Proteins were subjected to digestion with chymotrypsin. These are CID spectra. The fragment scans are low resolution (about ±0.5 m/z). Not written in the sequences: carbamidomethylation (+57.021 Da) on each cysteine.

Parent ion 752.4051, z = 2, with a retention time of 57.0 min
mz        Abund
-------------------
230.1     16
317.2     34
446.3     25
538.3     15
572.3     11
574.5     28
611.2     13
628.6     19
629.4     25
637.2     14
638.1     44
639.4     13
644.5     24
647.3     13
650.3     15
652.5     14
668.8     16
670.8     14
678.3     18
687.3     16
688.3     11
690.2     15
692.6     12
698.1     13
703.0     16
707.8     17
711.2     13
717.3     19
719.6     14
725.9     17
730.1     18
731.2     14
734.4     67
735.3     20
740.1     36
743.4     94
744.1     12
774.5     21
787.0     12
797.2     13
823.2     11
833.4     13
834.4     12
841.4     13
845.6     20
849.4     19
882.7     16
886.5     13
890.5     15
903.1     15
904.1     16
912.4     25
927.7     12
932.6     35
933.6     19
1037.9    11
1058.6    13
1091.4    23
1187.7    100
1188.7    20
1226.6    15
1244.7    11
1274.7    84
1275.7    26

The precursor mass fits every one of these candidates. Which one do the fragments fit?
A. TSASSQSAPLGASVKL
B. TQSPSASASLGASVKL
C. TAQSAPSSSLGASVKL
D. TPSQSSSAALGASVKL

Choice B, TQSPSASASLGASVKL. The number of matched b and y ions is 5 for A, 15 for B, 7 for C and 5 for D.

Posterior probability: 99%
Ions assigned: b2 (230.1) | b3 (317.2) | y4 (446.3) | b6 (572.3) | y6 (574.5) | y14++ (638.1) | precursor-H2O++ (743.4) | y8 (774.5) | y9 (845.6) | b10-H2O (912.4) | y10 (932.6) | y10 iso1 (933.6) | b12 (1058.6) | y13 (1187.7) | y13 iso1 (1188.7) | b14-H2O (1226.6) | b14 (1244.7) | y14 (1274.7) | y14 iso1 (1275.7)